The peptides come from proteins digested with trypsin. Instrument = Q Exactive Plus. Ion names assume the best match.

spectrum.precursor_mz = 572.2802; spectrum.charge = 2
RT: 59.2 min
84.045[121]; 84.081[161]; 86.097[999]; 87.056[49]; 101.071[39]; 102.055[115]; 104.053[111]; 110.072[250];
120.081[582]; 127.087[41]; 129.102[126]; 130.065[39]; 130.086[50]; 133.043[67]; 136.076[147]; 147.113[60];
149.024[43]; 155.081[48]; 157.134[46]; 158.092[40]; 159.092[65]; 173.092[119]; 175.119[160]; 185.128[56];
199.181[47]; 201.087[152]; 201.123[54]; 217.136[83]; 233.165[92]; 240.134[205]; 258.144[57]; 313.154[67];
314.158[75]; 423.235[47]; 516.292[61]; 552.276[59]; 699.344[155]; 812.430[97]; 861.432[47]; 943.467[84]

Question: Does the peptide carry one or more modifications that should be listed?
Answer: None.

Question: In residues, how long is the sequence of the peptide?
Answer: A total of 9 residues.

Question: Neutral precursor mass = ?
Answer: Neutral mass: 1142.546 Da; formula: (m/z − 1.00728) × 2.

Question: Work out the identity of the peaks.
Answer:
175.12 y1
423.24 y3
552.28 y4
699.34 y5
812.43 y6
943.47 y7
201.09 b2
158.09 y1-NH3
173.09 a2
84.05 immonium E-H2O
86.10 immonium L/I
102.06 immonium E
104.05 immonium M
120.08 immonium F

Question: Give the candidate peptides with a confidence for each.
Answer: AEMLFETFR
Estimated confidence: 0.99
Next best: none

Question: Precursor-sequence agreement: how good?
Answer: Calculated m/z 572.2788 implies an error of +2.5 ppm.